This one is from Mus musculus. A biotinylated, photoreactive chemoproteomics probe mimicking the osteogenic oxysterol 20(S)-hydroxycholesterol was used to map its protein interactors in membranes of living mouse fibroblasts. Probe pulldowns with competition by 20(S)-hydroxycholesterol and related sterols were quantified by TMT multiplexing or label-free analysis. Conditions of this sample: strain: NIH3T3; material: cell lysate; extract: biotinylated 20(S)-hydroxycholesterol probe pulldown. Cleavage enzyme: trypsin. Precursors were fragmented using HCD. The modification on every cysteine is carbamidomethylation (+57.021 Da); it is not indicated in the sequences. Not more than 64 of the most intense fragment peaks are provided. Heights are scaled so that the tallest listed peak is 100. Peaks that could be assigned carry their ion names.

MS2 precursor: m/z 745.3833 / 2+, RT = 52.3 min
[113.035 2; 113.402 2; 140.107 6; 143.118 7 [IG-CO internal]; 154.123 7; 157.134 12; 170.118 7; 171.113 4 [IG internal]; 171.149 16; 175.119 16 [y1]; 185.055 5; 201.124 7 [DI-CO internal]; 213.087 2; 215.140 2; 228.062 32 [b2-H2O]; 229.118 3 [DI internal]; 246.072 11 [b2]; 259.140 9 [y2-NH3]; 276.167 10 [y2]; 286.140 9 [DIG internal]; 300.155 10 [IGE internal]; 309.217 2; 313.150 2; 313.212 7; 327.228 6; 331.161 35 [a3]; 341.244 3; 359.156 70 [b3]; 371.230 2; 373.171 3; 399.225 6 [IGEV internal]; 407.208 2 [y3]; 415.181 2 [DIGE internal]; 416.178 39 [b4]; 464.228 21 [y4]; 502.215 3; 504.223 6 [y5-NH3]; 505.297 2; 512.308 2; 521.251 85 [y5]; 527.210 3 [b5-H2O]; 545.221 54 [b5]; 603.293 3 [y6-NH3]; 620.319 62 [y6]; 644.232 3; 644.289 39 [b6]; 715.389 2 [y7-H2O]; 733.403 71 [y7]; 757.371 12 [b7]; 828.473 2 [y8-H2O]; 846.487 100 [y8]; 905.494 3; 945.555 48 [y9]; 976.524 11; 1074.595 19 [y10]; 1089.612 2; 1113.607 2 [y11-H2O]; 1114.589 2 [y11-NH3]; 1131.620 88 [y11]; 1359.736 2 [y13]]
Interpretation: [+43.0058]-SDIGEVILVGGMTR (confidence 90%)
Modified residues: carbamylation on the N-terminus; Formula: C62H108N18O22S; Theoretical neutral mass: 1488.7606 Da; Matched intensity: 89%; Backbone bonds with an ion: 13 of 13; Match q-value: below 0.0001; From protein: Stress-70 protein, mitochondrial (Hspa9, P38647); Protein positions: 378-391; Species: Mus musculus; Measured neutral mass: 1488.752 Da; Residues whose order the peaks leave open: none